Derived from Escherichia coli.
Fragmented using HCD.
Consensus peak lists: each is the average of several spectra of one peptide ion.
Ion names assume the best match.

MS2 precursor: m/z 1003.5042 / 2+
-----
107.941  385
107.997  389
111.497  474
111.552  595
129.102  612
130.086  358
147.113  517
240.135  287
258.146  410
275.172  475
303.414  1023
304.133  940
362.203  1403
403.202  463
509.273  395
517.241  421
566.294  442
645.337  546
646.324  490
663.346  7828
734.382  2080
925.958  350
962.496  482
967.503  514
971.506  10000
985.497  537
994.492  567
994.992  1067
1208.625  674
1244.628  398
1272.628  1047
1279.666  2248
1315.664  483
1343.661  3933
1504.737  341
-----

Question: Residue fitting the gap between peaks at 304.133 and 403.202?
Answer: A difference of 99.069 is observed; it matches valine (V), residue mass 99.068.

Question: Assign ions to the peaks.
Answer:
* 129.102 = a2
* 130.086 = y1-NH3
* 147.113 = y1
* 240.135 = b3-CH4SO
* 258.146 = y2-NH3
* 275.172 = y2
* 304.133 = b3
* 362.203 = y3
* 403.202 = b4
* 509.273 = y4
* 517.241 = int PGFSQ
* 566.294 = y5
* 645.337 = y6-H2O
* 646.324 = y6-NH3
* 663.346 = y6
* 734.382 = y7
* 971.506 = prec-CH4SO 2+
* 994.492 = prec-H2O 2+
* 994.992 = prec-NH3 2+
* 1208.625 = b11-CH4SO
* 1244.628 = a11
* 1272.628 = b11
* 1279.666 = b12-CH4SO
* 1315.664 = a12
* 1343.661 = b12
* 1504.737 = y13

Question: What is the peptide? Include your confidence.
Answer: GVM(ox)VVEERENIAPGFSQK
Conf.: confident, 99%

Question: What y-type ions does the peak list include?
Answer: y1, y2, y3, y4, y5, y6, y7 and y13.